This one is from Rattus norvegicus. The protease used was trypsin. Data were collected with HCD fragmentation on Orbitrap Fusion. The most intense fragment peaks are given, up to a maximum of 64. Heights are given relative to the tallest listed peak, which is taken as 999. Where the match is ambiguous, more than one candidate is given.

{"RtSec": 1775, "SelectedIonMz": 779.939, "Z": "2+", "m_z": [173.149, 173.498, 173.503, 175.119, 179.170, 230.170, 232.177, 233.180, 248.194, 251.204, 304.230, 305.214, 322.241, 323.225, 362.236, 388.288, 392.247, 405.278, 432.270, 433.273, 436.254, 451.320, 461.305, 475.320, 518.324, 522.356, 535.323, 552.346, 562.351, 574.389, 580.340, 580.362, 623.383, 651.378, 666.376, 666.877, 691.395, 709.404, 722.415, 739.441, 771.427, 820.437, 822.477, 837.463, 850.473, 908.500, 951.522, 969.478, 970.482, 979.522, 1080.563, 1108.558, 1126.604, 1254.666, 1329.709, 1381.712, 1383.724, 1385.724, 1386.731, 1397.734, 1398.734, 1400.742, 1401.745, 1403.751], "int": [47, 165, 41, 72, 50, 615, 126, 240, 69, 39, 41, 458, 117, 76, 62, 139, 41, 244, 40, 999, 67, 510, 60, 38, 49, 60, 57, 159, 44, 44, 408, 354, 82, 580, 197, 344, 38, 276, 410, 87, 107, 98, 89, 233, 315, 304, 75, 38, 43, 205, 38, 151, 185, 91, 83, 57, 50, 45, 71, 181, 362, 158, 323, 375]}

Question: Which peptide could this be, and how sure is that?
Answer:
- [+304.2071]-QFAAQEEK[+304.2071] (confidence 99%)

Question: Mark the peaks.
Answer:
305.214	cleaved tag
405.278	a1
433.273	b1
451.320	y1
552.346	a2
562.351	y2-H2O
580.340	b2
580.362	y2
623.383	a3
651.378	b3
691.395	y3-H2O
709.404	y3
722.415	b4
771.427	prec-NH3²⁺
820.437	y4-NH3
822.477	a5
837.463	y4
850.473	b5
908.500	y5
951.522	a6
979.522	b6
1080.563	a7
1108.558	b7
1126.604	y7

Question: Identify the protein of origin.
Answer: STE20-like serine/threonine-protein kinase (Slk, O08815), residues 1075 to 1082.